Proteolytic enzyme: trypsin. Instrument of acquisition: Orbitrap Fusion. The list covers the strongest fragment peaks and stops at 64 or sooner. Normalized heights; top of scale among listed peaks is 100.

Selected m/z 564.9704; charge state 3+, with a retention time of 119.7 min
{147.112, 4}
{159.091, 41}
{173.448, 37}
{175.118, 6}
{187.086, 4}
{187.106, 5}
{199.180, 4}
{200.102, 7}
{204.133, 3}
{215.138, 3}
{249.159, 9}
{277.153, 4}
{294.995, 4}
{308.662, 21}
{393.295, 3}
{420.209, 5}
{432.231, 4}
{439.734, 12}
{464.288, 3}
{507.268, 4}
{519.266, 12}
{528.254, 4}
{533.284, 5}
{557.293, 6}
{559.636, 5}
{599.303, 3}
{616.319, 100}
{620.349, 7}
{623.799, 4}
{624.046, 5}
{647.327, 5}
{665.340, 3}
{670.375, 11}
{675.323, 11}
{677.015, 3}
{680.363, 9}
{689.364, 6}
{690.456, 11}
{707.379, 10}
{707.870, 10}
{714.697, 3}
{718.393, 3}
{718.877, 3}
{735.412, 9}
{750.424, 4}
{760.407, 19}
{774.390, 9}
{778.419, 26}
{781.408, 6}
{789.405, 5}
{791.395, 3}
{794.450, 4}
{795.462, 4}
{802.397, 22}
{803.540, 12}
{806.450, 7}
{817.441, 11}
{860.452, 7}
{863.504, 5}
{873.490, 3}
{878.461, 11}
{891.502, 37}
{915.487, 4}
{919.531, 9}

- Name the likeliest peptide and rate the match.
  IAHGAGLSALWPSWAR, confident, 99%

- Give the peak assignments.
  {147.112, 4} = unassigned
{159.091, 41} = imm W
{173.448, 37} = unassigned
{175.118, 6} = y(1)
{187.086, 4} = unassigned
{187.106, 5} = unassigned
{199.180, 4} = unassigned
{200.102, 7} = unassigned
{204.133, 3} = unassigned
{215.138, 3} = unassigned
{249.159, 9} = unassigned
{277.153, 4} = unassigned
{294.995, 4} = unassigned
{308.662, 21} = y(5)++
{393.295, 3} = unassigned
{420.209, 5} = unassigned
{432.231, 4} = y(3)
{439.734, 12} = unassigned
{464.288, 3} = unassigned
{507.268, 4} = b(6)
{519.266, 12} = y(4)
{528.254, 4} = unassigned
{533.284, 5} = unassigned
{557.293, 6} = unassigned
{559.636, 5} = unassigned
{599.303, 3} = unassigned
{616.319, 100} = y(5)
{620.349, 7} = b(7)
{623.799, 4} = unassigned
{624.046, 5} = unassigned
{647.327, 5} = unassigned
{665.340, 3} = unassigned
{670.375, 11} = unassigned
{675.323, 11} = unassigned
{677.015, 3} = unassigned
{680.363, 9} = unassigned
{689.364, 6} = b(8)-H2O
{690.456, 11} = unassigned
{707.379, 10} = b(8)
{707.870, 10} = unassigned
{714.697, 3} = unassigned
{718.393, 3} = unassigned
{718.877, 3} = unassigned
{735.412, 9} = unassigned
{750.424, 4} = a(9)
{760.407, 19} = b(9)-H2O
{774.390, 9} = unassigned
{778.419, 26} = b(9)
{781.408, 6} = y(15)-H2O++
{789.405, 5} = unassigned
{791.395, 3} = unassigned
{794.450, 4} = unassigned
{795.462, 4} = unassigned
{802.397, 22} = y(6)
{803.540, 12} = unassigned
{806.450, 7} = unassigned
{817.441, 11} = unassigned
{860.452, 7} = unassigned
{863.504, 5} = a(10)
{873.490, 3} = b(10)-H2O
{878.461, 11} = unassigned
{891.502, 37} = b(10)
{915.487, 4} = y(7)
{919.531, 9} = unassigned

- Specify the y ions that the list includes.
  y1, y3, y4, y5, y6 and y7.

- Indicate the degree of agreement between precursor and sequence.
  The mass error is -0.1 ppm, as the calculated m/z is 564.9705.

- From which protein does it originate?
  Alcohol dehydrogenase YqhD (Iron-dependent ADH family) (ABID13_003162, A0AA41K5U5, Enterocloster citroniae), residues 282 to 297 (other genes whose proteins hold it: 2).